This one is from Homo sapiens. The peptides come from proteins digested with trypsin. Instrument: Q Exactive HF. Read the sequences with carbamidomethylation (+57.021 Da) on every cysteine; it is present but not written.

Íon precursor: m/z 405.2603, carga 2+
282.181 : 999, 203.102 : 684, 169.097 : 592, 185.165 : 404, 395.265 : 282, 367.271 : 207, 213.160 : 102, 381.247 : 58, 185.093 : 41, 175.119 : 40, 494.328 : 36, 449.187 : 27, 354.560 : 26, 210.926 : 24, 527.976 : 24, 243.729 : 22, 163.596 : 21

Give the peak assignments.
{"y2 +PS": 203.10, "b2 +VL": 213.16, "b4 +PA": 381.25, "b5 +L": 494.33, "y2-H2O": 185.09, "a2": 185.17, "int. LPA": 282.18, "int. LPAL": 395.27}

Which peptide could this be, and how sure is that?
VLPALLPS
P(correct): 98%

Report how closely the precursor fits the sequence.
Error +0.3 ppm vs. calculated m/z 405.2602.

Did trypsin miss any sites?
No.

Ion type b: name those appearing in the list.
b2, b4 and b5.

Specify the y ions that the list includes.
y2.